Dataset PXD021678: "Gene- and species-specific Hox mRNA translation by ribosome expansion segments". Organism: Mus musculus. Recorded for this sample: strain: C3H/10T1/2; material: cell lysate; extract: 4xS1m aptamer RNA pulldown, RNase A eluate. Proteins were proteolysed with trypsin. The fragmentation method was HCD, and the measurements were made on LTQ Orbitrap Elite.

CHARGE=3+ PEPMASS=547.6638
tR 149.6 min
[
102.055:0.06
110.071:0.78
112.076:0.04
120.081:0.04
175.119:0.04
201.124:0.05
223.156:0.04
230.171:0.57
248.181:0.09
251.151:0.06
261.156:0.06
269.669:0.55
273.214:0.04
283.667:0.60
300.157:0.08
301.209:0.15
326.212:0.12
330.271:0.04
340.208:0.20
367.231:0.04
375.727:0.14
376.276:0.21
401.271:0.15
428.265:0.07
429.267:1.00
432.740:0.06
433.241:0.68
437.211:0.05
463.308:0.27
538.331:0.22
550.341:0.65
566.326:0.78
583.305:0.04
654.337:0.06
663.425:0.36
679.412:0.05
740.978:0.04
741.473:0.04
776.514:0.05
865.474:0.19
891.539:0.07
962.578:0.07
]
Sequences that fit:
1) [+229.1629]-AQHLADILSSK[+229.1629] - 0.99
Modified residues: a TMT 6/10/11-plex tag on the N-terminus and a TMT 6/10/11-plex tag on K11
Error: +2.0 ppm
Share of listed intensity explained: 84%
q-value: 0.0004
Order not fixed by the main ion series: none
Labelled peaks: 376.28 = y1 | 463.31 = y2 | 550.34 = y3 | 663.43 = y4 | 776.51 = y5 | 891.54 = y6 | 962.58 = y7 | 538.33 = y8++ | 301.21 = b1 | 429.27 = b2 | 566.33 = b3 | 283.67 = b3++ | 679.41 = b4 | 340.21 = b4++ | 375.73 = b5++ | 865.47 = b6 | 433.24 = b6++ | 273.21 = a1 | 401.27 = a2 | 201.12 = LS internal | 223.16 = HL-CO internal | 251.15 = HL internal | 300.16 = LAD internal | 110.07 = imm. H | 230.17 = tag ion